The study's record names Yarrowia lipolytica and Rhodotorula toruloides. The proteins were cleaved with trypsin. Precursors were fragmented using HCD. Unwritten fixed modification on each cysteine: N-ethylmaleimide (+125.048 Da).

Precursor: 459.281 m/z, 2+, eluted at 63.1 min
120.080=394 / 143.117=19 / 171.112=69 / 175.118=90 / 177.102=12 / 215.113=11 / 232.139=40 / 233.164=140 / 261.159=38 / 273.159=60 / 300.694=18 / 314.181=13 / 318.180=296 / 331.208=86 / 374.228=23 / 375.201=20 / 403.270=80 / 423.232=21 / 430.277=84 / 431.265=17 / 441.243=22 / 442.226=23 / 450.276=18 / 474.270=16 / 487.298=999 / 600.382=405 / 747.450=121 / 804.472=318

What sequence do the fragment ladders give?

Precursor at m/z 459.281 and 2+, hence neutral mass 916.547 Da.

y-ion series, C-terminus onward, starting at 19.018 (water plus a proton):
y1 175.118: +156.100 = R
y2 232.139: +57.021 = G
y3 331.208: +99.069 = V
y4 430.277: +99.069 = V
y5 487.298: +57.021 = G
y6 600.382: +113.084 = L/I
y7 747.450: +147.068 = F
y8 804.472: +57.022 = G
From the final y ion to the whole peptide (MH+): 113.08 = L/I

Here is the b series, read from the N-terminus and starting from a proton (1.007):
b2 171.112: +170.105 = a gap that fits A + V, or G + L/I (order open)
b3 318.180: +147.068 = F
b4 431.265: +113.085 = L/I

The peptide comes out as LGFIGVVGR, calculated mass 916.549 Da. The mass differences alone cannot distinguish L from I.

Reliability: near certain, 99%
Matched peaks: Imm-F (120.080); a2 (143.117); b2 (171.112); y1 (175.118); y2-NH3 (215.113); y2 (232.139); int(FI-CO) (233.164); int(FI) (261.159); y6++ (300.694); y3-NH3 (314.181); b3 (318.180); y3 (331.208); y7++ (374.228); int(GFIG) (375.201); a4 (403.270); y4 (430.277); b4 (431.265); prec-H2O++ (450.276); y5 (487.298); y6 (600.382); y7 (747.450); y8 (804.472)